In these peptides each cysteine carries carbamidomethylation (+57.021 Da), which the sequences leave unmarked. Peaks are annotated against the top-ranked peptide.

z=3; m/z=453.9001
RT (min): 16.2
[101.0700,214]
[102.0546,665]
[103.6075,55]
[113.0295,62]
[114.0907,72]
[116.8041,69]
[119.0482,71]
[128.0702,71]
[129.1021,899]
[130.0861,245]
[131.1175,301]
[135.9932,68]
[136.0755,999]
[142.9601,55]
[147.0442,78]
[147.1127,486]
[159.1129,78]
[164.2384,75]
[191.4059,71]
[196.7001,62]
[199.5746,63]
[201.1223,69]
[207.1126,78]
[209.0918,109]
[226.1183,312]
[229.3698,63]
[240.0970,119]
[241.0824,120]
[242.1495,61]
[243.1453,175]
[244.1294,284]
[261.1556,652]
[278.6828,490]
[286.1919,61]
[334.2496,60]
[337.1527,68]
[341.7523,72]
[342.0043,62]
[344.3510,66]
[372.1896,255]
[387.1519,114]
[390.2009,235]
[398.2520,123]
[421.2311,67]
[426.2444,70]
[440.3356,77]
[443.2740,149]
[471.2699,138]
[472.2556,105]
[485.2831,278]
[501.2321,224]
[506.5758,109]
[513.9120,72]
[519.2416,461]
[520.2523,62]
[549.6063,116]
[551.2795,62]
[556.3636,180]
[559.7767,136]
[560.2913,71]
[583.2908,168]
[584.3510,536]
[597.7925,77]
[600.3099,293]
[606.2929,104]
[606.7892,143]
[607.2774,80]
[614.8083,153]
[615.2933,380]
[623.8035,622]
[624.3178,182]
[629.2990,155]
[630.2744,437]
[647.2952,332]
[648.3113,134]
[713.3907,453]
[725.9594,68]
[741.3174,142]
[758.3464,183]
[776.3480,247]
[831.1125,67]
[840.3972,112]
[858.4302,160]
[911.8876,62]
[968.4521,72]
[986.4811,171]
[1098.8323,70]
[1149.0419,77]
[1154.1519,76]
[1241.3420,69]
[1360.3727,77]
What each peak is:
147.1127  y1
261.1556  y2
390.2009  y3
519.2416  y4
647.2952  y5
776.3480  y6
559.7767  y9++
623.8035  y10++
242.1495  b2
398.2520  b3
485.2831  b4
243.1453  b4++
584.3510  b5
713.3907  b6
421.2311  b7++
129.1021  y1-H2O
130.0861  y1-NH3
244.1294  y2-NH3
372.1896  y3-H2O
501.2321  y4-H2O
630.2744  y5-NH3
614.8083  y10-H2O++
615.2933  y10-NH3++
387.1519  internal EQE
471.2699  internal QRSV
101.0700  imm. Q
102.0546  imm. E
Possible peptides:
#1 LQRSVEQEENK	99%
PTMs: none; Calculated monoisotopic mass: 1358.6790 Da; Precursor mass error: -0.4 ppm; Explained intensity: 53%; Bond coverage: 10 of 10

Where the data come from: Sample from Homo sapiens. Cleaved with trypsin. The fragments were produced by HCD.